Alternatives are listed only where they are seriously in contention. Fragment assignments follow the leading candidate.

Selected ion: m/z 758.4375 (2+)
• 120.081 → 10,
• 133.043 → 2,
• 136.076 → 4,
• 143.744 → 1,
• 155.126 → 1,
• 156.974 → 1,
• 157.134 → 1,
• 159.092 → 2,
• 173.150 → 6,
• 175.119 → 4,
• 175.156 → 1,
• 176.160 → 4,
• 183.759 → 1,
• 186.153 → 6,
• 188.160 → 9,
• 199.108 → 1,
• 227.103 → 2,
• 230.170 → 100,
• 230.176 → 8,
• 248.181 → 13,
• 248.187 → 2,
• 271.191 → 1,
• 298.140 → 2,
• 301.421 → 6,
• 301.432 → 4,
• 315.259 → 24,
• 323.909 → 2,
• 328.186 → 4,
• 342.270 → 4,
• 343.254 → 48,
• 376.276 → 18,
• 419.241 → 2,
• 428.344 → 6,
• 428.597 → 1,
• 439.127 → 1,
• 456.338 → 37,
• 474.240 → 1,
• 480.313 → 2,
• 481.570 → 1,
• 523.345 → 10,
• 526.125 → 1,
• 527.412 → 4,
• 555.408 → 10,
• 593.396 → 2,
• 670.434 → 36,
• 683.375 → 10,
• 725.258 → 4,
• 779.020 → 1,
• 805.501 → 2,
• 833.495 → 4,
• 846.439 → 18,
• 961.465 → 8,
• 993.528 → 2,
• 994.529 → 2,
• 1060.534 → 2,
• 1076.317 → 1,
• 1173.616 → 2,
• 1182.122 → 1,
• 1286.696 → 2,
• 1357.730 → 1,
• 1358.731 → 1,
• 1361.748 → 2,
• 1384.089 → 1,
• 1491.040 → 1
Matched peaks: 376.276 -> y(1) | 523.345 -> y(2) | 683.375 -> y(3) | 846.439 -> y(4) | 961.465 -> y(5) | 1060.534 -> y(6) | 1173.616 -> y(7) | 343.254 -> b(1) | 456.338 -> b(2) | 555.408 -> b(3) | 670.434 -> b(4) | 833.495 -> b(5) | 993.528 -> b(6) | 315.259 -> a(1) | 428.344 -> a(2) | 527.412 -> a(3) | 805.501 -> a(5) | 328.186 -> int(LVD) | 439.127 -> int(DYC(+57.02)) | 120.081 -> imm F | 133.043 -> imm C(cam) | 136.076 -> imm Y | 230.170 -> whole tag | 994.529 -> b(6) M+1
Interpretation: (+229.16)-LLVDYC(+57.02)FK(+229.16), near certain, 99%
Molecular formula: C66[13C]8H116N12[15N]2O17S | Precursor mass error: +2.1 ppm | Intensity explained: 77% | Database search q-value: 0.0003 | Protein match: Sacsin (Sacs, Q9JLC8) | Organism: Mus musculus | Measured neutral mass: 1514.860 Da | Order not fixed by the main ion series: none

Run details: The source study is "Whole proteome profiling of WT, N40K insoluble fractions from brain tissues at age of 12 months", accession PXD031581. The sample is from Mus musculus. Sample conditions: run type: fraction series; material: hippocampus; time: 12 months of age; extract: RIPA-insoluble fraction (8 M urea, 2% SDS); tmt mix: wild type and N40K transgenic; fraction: 32. Protein digestion was performed with trypsin. Measured on Q Exactive HF (HCD).